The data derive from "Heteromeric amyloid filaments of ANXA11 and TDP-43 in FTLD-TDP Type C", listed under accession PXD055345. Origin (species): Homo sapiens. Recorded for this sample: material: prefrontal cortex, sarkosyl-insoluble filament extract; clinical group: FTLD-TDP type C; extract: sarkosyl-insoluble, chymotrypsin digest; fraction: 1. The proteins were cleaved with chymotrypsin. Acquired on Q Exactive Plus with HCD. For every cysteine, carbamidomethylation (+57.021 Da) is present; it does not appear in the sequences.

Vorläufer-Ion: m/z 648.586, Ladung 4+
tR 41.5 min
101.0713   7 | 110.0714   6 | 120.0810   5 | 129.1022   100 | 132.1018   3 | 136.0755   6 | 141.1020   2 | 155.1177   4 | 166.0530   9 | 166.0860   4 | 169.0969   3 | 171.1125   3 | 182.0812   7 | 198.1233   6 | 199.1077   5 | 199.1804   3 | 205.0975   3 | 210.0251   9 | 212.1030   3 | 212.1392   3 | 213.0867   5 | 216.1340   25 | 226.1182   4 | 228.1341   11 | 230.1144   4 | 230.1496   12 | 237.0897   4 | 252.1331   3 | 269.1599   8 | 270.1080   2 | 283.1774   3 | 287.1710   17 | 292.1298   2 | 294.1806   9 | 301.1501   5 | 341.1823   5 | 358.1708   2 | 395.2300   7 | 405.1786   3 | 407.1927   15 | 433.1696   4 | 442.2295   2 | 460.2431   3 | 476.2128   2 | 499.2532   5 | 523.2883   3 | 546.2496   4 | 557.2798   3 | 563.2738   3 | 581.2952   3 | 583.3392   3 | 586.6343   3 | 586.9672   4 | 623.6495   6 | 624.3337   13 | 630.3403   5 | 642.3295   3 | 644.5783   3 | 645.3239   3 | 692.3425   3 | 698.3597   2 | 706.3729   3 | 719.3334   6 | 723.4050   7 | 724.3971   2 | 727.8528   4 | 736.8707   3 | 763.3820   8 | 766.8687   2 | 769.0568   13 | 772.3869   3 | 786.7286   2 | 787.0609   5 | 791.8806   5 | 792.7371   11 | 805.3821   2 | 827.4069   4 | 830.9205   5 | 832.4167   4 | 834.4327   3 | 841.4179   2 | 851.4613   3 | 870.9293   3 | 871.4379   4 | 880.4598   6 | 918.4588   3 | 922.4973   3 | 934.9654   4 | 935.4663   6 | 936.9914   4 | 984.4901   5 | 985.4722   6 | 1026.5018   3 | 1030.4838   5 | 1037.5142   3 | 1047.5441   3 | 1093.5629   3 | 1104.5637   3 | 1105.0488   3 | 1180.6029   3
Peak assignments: 101.0713 (imm. Q), 110.0714 (imm. H), 120.0810 (imm. F), 136.0755 (imm. Y), 166.0860 (y1), 198.1233 (b2-H2O), 199.1077 (b2-NH3), 216.1340 (b2), 269.1599 (b3-H2O), 270.1080 (internal PDG), 287.1710 (b3), 294.1806 (y2), 395.2300 (y3), 433.1696 (internal PDGY), 499.2532 (b5), 523.2883 (y4), 557.2798 (b16^3), 623.6495 (b18^3), 624.3337 (y5), 645.3239 (internal PDGYIV), 698.3597 (y19^3), 706.3729 (b13^2), 719.3334 (b7), 723.4050 (y6), 766.8687 (y14^2), 769.0568 (y21^3), 792.7371 (y22^3), 830.9205 (y15^2), 832.4167 (b8), 834.4327 (y7-NH3), 851.4613 (y7), 870.9293 (b17^2), 871.4379 (y16-H2O^2), 880.4598 (y16^2), 922.4973 (y8), 934.9654 (b18^2), 935.4663 (b18^2 isotope), 936.9914 (y17^2), 984.4901 (b19^2), 1026.5018 (b20-NH3^2), 1093.5629 (y10), 1104.5637 (y20^2), 1180.6029 (y11)
Putative peptide: SKAPDGYIVKSQHSGNAQVTQTKF, 99%
Modified residues: none
Formula: C113H179N33O37
Monoisotopic mass: 2590.3140 Da
Backbone bonds with an ion: 18 of 23
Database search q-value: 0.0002
Protein match: ATP-dependent RNA helicase DDX1 (DDX1, Q92499)
Protein positions: 259-282
Organism: Homo sapiens
Order not shown by the fragments: S1-K2, G6-Y7, S11-H13, G15-N16